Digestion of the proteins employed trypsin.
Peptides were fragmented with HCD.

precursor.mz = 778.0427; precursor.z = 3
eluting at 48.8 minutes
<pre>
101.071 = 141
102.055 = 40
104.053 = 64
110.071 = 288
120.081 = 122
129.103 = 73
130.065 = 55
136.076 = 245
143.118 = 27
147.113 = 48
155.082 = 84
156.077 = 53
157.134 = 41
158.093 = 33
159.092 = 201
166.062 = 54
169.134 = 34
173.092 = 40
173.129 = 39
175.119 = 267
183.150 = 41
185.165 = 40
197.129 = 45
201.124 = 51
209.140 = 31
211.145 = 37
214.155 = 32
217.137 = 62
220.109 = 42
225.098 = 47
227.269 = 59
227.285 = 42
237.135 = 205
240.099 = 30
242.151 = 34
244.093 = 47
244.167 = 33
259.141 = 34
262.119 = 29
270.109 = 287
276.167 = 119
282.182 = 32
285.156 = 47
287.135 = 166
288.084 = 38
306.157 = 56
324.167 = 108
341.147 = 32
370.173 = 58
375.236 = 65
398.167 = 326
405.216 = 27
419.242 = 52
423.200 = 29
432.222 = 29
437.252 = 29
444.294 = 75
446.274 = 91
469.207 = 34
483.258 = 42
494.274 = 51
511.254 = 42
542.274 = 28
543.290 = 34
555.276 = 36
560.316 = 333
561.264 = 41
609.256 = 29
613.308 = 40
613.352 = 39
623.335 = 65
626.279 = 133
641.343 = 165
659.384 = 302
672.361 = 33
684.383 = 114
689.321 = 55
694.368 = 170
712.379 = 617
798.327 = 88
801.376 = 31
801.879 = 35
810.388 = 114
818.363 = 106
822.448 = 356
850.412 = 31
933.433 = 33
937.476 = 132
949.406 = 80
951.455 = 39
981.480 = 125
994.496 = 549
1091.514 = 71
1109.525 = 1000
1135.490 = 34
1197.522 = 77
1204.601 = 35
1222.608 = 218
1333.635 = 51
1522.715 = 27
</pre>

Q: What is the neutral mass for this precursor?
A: 2331.106 Da; that is (m/z − 1.00728) times 3.

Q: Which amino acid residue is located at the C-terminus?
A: Arginine, i.e. R.

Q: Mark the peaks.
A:
- y1 +R, 175.12
- y2 +T, 276.17
- y3 +V, 375.24
- y4 +A, 446.27
- b2 +VH, 237.14
- b3 +S, 324.17
- b4 +I, 437.25
- b5 +G, 494.27
- b6 +F, 641.34
- b7 +A, 712.38
- b8^2 +P, 405.22
- b10 +GD, 981.48
- b11^2 +Q, 555.28
- y1-NH3, 158.09
- y2-NH3, 259.14
- y5-H2O, 543.29
- y12-H2O, 1333.64
- y15-H2O^2, 801.88
- b3-H2O, 306.16
- b4-H2O, 419.24
- b6-H2O, 623.34
- b7-H2O, 694.37
- b12-H2O, 1204.60
- b14-NH3^2, 689.32
- a2, 209.14
- a7, 684.38
- int(PG), 155.08
- int(SI-CO), 173.13
- int(SI), 201.12
- int(QL-CO), 214.16
- int(HS), 225.10
- int(QL), 242.15
- int(DQ), 244.09
- int(PGD), 270.11
- int(DGD), 288.08
- int(APGD), 341.15
- int(PGDQ), 398.17
- int(PGDQL), 511.25
- int(PGDQLD), 626.28
- imm(Q), 101.07
- imm(H), 110.07
- imm(F), 120.08
- imm(Y), 136.08

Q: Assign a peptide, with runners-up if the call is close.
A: VHSIGFAPGDQLDGDYVDAVTR (90%)

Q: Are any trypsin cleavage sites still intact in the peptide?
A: Zero missed sites.

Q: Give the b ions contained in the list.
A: b2, b3, b4, b5, b6, b7, b8, b10 and b11.

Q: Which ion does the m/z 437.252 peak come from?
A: Assignment for m/z 437.252: b4, i.e. the first 4 residues (VHSI), charge 1+.